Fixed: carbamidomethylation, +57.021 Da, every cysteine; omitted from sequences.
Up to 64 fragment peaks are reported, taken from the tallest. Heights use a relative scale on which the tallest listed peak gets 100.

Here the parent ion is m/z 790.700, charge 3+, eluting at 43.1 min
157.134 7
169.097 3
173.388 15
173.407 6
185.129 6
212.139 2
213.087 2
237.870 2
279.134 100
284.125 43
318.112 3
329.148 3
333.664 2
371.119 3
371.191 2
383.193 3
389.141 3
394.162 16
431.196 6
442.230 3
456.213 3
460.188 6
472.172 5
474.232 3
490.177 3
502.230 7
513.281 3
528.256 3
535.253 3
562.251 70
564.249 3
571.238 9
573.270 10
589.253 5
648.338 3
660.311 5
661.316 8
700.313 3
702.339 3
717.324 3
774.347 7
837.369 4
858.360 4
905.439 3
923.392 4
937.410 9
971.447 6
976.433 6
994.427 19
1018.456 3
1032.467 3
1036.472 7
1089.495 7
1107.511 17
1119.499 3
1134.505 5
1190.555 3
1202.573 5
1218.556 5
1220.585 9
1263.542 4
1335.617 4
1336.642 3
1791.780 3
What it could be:
1) AIMDAASGGYGLIDGTDTVPADPY: 99%
Elemental formula: C103H156N24O38S; Explained intensity: 71%; Backbone bonds with an ion: 16 of 23; Neutral mass: 2369.078 Da; Specificity: one end was not made by the enzyme
Peaks accounted for: y2 (279.134); y3 (394.162); y5 (562.251); y6 (661.316); b2 (185.129); b4 (431.196); b5 (502.230); b6 (573.270); b7 (660.311); b8 (717.324); b9 (774.347); b10 (937.410); b11 (994.427); b12 (1107.511); b13 (1220.585); b14 (1335.617); b11-H2O (976.433); b12-H2O (1089.495); b13-H2O (1202.573); a2 (157.134); PA internal (169.097); DP internal (213.087); PAD internal (284.125); MDA internal (318.112); VPAD internal (383.193)

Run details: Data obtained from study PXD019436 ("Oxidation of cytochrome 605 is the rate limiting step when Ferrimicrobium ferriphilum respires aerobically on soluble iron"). The origin of the sample is Ferrimicrobium acidiphilum DSM 19497. Experimental condition: run type: fraction series; strain: DSM 19497; material: cells; fraction: basic reverse phase fraction 08. Digested with trypsin. Fragmentation: HCD; instrument: Orbitrap Fusion.